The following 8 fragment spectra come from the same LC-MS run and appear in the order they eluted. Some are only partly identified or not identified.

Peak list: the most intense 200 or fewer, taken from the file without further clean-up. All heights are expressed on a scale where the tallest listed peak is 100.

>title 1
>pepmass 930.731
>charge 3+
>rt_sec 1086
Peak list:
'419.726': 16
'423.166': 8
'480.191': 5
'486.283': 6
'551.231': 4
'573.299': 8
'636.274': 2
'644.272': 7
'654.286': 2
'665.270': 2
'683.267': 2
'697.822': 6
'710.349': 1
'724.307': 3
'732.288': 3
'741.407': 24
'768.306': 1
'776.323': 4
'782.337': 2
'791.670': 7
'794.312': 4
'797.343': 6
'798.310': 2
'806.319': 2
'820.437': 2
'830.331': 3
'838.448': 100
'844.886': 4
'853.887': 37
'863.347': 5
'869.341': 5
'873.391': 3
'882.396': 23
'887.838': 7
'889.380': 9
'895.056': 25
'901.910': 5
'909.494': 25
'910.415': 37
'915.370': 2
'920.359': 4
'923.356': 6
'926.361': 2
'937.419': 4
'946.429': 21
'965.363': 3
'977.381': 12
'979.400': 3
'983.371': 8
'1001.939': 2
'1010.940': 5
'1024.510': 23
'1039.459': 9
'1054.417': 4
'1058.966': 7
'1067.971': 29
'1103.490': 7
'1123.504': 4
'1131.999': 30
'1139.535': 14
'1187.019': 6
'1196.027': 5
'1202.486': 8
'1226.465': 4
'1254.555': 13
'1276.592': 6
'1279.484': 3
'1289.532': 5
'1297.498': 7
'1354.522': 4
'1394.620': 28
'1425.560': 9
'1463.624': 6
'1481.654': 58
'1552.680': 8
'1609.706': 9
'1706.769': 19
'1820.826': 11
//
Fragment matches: none
Possible sequences: unknown

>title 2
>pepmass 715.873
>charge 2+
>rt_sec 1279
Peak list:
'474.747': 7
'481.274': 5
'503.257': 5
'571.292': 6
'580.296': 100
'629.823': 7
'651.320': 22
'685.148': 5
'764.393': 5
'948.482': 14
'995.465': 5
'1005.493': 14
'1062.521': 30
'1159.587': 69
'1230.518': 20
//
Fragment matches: y6 = 651.32, y7 = 764.39, y9 = 948.48, y9^2 = 474.75, y10 = 1005.49, y10^2 = 503.26, y11 = 1062.52, y12 = 1159.59, y12^2 = 580.30, y13^2 = 629.82, y12-H2O^2 = 571.29
Possible sequences:
1) ATVPGGPSIAC[Propionamide]STAK, favoured, 70%

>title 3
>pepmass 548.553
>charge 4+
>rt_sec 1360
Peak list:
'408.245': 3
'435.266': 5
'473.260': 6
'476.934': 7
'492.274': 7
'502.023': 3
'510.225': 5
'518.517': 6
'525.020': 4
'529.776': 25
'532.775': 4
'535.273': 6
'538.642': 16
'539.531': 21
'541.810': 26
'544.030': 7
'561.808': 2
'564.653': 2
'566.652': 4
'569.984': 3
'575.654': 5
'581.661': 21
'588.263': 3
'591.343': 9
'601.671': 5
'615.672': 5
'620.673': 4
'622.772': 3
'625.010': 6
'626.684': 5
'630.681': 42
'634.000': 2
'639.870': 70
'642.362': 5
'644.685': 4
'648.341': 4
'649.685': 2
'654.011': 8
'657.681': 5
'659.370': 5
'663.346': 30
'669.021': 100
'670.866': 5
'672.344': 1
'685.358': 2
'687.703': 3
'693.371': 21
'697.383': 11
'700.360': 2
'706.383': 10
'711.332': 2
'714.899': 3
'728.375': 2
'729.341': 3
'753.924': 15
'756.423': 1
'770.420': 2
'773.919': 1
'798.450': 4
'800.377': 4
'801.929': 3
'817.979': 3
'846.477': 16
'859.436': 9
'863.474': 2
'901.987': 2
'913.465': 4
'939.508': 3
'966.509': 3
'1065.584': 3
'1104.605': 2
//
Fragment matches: y5 = 642.36, y6 = 770.42, y8^2 = 492.27, y9^2 = 541.81, y10^2 = 591.34, y11^2 = 639.87, y12^2 = 697.38, y13^2 = 753.92, y14^2 = 817.98, y15^2 = 846.48, y15^3 = 564.65, y16^2 = 939.51, y16^3 = 626.68, y18^3 = 693.37, b6 = 685.36, b7 = 798.45, b8 = 913.47, y8-NH3 = 966.51, y9-NH3 = 1065.58
Possible sequences:
1) LAEE[Carbamidomethyl]GKLDPVVGRQPQIER, outside chance, 30%
2) LAEEGK[Carbamidomethyl]LDPVVGRQPQIER, outside chance, 15%
3) [Carbamidomethyl]-LAEEGKLDPVVGRQPQIER, outside chance, 15%
4) LAE[Carbamidomethyl]EGKLDPVVGRQPQIER, outside chance, 15%
Too few site-determining ions to place the modification firmly.

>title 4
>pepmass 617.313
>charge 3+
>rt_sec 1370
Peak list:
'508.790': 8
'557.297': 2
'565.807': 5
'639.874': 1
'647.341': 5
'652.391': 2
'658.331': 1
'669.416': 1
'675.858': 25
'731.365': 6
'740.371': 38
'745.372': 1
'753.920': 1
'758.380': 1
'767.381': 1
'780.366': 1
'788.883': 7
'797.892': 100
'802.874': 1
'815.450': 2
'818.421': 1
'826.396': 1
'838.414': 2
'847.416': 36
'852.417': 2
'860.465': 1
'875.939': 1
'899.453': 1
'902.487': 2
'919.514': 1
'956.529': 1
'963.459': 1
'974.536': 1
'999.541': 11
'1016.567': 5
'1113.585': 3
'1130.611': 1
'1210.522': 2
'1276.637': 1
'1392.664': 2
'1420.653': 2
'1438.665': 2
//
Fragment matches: none
Possible sequences: no confident match

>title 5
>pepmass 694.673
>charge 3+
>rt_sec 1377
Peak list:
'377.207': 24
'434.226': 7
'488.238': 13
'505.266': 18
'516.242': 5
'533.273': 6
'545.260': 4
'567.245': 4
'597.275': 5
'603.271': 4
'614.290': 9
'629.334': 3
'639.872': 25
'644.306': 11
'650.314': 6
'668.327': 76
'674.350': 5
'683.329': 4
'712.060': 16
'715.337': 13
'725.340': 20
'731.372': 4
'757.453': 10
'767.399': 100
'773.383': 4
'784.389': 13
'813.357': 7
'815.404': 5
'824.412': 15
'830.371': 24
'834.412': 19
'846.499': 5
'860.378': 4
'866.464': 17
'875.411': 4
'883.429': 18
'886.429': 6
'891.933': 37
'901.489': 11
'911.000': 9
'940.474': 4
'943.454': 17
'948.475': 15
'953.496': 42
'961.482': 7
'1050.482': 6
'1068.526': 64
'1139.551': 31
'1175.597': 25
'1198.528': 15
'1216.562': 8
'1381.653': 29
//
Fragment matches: y3 = 377.21, y4 = 505.27, y5 = 668.33, y6 = 767.40, y7 = 866.46, y8 = 953.50, y9 = 1068.53, y10 = 1139.55, y12 = 1381.65, y14^2 = 834.41, y15^2 = 891.93, y16^2 = 948.48, b5 = 516.24, b7 = 815.40, b8 = 943.45, b11 = 1216.56, y4-NH3 = 488.24, y5-H2O = 650.31, y15-NH3^2 = 883.43, b6-H2O = 683.33, b11-H2O = 1198.53
Possible sequences:
1) DAIDTK[Carbamidomethyl]NQADSVVYQTEK, favoured, 70%

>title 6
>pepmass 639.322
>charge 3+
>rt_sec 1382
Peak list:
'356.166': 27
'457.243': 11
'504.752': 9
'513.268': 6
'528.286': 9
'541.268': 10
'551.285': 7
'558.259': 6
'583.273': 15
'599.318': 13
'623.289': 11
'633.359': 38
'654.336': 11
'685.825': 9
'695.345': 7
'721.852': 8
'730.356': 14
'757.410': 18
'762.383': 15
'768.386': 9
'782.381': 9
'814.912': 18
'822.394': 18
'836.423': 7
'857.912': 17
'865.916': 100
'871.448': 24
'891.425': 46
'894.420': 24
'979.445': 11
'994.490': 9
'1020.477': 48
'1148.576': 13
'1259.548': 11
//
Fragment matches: y3 = 457.24, y4 = 528.29, y5 = 599.32, y6 = 762.38, y7 = 891.43, y8 = 1020.48, y9 = 1148.58, y14^2 = 865.92, b4 = 541.27, b5 = 654.34, b6 = 768.39, b8^2 = 513.27, b12^2 = 730.36, y10-NH3^2 = 623.29, b8-NH3^2 = 504.75, b11-H2O^2 = 685.83, b12-NH3^2 = 721.85, int. PEEIN = 583.27
Possible sequences:
1) K[Carbamidomethyl]PEEINKEEYAAFYK, outside chance, 35%
2) [Carbamidomethyl]-KPEEINKEEYAAFYK, outside chance, 30%
Too few site-determining ions to place the modification firmly.

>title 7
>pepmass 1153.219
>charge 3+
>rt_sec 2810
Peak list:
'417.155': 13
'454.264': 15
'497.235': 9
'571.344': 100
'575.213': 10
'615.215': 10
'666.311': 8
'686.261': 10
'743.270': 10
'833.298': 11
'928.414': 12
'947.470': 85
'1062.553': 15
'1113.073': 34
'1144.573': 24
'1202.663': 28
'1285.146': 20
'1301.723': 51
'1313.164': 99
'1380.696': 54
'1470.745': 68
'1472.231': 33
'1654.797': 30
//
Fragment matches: y5 = 571.34, y11 = 1202.66, y12 = 1301.72, y19^2 = 1062.55, y20^2 = 1113.07, y24^2 = 1313.16, y27^2 = 1470.75, b4 = 417.16, b7-H2O = 686.26, int. PVEK = 454.26
Possible sequences:
1) AESETGEEGPM[Oxidation]VTESDIQHIVSSWTGIPVEKV, probable, 90%
Modified residues: oxidation on M11
Theoretical neutral mass: 3456.6243 Da
Share of listed intensity explained: 58%
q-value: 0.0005
Peptide ends: one end was not made by the enzyme
Order taken from the database: A1-E4, G6-E8, G9-V12, E14-I20, S22-I27, P28-V32

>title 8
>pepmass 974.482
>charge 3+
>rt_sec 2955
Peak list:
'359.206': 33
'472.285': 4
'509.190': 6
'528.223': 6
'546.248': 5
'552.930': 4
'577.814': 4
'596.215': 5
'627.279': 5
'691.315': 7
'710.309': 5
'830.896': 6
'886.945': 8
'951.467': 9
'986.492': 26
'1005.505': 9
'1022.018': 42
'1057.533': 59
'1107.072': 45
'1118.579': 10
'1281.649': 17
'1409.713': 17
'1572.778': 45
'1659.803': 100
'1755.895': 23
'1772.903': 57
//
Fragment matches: y4 = 472.29, y8 = 1005.51, y9 = 1118.58, y10 = 1281.65, y11 = 1409.71, y12 = 1572.78, y13 = 1659.80, y14 = 1772.90, y14^2 = 886.95, y16^2 = 986.49, y17^2 = 1022.02, y18^2 = 1057.53, y19^2 = 1107.07, b4 = 509.19, b5 = 596.22, y14-NH3 = 1755.90
Possible sequences:
1) YTDESLVAAAQLSYQYIS[Formyl]DRFLPDK, favoured, 80%

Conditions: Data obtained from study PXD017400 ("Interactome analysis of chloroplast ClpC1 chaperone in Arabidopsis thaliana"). Sample organism: Arabidopsis thaliana. Recorded for this sample: material: rosette leaf, StrepTactin affinity eluate. Protein cleavage by trypsin. For these measurements the instrument was Q Exactive.